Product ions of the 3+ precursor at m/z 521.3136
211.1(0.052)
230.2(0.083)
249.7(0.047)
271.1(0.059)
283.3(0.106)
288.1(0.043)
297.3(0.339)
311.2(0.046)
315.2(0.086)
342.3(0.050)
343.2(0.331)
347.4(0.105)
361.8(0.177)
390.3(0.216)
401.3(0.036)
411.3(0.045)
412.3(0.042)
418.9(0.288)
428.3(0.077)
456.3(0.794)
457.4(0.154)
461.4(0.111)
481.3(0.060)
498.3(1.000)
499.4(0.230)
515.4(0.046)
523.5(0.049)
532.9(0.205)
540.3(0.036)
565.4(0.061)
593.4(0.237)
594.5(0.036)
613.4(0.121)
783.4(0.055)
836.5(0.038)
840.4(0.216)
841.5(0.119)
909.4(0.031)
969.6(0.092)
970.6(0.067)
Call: (+229.16)-IIHEGGIDPILR (confidence 99%)
PTMs: a TMT 6/10/11-plex tag on the N-terminus
Calculated mass: 1560.9191 Da
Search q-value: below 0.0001
Order taken from the database: L11-R12
Assignments:
ion	m/z
y4	498.3
b2	456.3
b3^2+	297.3
b1	343.2
b6^2+	418.9
b3	593.4
y4 isotope	499.4
y8	840.4
b5^2+	390.3
b8^2+	532.9
b4^2+	361.8
b2 isotope	457.4
y5	613.4
y8 isotope	841.5
y9	969.6
a1	315.2
a2	428.3
y9 isotope	970.6
a3	565.4
y4-NH3	481.3
y2-NH3	271.1
y7	783.4
y4^2+	249.7
p-H2O^3+	515.4
y2	288.1
b6	836.5
y3	401.3
b3 isotope	594.5

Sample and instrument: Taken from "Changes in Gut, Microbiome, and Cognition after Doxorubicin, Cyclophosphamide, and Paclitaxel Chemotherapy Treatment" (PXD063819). The sample originates from Mus musculus. The peptides come from proteins digested with trypsin. The data come from Orbitrap Eclipse. Low-resolution MS/MS; allow 0.5 m/z on fragment masses.